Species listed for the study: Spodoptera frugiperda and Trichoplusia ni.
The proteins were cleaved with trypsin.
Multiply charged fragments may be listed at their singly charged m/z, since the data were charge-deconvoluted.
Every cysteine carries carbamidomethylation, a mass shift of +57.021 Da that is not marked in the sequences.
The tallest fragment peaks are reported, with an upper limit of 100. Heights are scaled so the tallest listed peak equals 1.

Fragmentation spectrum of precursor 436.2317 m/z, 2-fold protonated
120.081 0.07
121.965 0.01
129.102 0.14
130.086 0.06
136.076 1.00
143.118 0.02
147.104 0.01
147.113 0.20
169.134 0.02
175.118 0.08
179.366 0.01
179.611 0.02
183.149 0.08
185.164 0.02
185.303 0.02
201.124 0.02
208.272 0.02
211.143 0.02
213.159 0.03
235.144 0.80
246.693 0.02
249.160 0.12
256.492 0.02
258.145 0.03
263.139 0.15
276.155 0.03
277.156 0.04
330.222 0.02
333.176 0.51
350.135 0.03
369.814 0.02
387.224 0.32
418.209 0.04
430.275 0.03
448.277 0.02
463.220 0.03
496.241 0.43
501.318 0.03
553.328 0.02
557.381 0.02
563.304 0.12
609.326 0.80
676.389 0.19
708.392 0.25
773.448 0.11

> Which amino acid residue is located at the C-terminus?
Lysine, symbol K.

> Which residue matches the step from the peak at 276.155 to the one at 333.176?
Measured gap 57.021 versus residue mass 57.021: a match to glycine (G).

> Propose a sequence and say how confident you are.
YVLYGEK
Confidence: secure

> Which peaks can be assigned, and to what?
147.113 -> y1; 276.155 -> y2; 333.176 -> y3; 496.241 -> y4; 609.326 -> y5; 708.392 -> y6; 263.139 -> b2; 129.102 -> y1-H2O; 130.086 -> y1-NH3; 258.145 -> y2-H2O; 235.144 -> a2; 185.164 -> int. VL-CO; 213.159 -> int. VL; 249.160 -> int. LY-CO; 277.156 -> int. LY; 350.135 -> int. YGE; 463.220 -> int. LYGE; 136.076 -> Y immonium

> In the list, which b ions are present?
b2.

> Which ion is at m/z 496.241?
m/z 496.241: y4, the last 4 residues (YGEK), charge 1+.